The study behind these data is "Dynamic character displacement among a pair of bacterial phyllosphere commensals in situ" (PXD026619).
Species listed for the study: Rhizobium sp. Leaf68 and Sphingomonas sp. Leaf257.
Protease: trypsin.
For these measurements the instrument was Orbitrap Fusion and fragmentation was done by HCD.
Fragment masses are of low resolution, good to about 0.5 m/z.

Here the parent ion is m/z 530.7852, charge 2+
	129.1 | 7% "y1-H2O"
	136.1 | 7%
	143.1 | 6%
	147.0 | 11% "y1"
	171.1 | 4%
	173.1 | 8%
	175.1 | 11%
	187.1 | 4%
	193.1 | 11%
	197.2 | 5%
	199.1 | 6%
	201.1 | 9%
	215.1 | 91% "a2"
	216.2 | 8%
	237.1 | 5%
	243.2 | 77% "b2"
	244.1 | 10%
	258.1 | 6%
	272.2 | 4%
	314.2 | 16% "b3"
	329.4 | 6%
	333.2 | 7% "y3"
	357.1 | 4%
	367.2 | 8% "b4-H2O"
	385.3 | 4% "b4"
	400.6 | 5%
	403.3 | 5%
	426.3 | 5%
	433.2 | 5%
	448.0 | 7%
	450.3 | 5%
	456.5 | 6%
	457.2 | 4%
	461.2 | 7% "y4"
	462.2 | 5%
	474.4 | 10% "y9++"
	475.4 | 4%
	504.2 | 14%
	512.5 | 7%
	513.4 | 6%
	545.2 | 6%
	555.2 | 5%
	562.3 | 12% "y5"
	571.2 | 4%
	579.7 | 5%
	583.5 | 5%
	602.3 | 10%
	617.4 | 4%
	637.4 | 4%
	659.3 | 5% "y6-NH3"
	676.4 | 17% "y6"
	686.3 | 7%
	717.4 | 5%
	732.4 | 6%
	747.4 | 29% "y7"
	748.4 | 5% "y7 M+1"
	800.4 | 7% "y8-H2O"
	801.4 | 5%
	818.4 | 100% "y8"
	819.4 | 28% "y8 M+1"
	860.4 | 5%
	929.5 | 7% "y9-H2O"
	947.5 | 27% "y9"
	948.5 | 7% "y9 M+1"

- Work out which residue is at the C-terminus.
  Lysine (K)

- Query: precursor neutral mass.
  (m/z − 1.00728) × 2 = 1059.556 Da.

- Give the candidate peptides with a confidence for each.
  IEAANTQSVK (confidence 0.99)

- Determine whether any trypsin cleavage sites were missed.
  Count: 0.

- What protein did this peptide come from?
  DNA-directed RNA polymerase subunit beta' (rpoC, A0A147I2Q2, Sphingomonas sanguinis), residues 871 to 880.

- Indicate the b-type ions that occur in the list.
  b2, b3 and b4.

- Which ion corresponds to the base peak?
  m/z 818.4 corresponds to y8, i.e. the last 8 residues (AANTQSVK), charge 1+.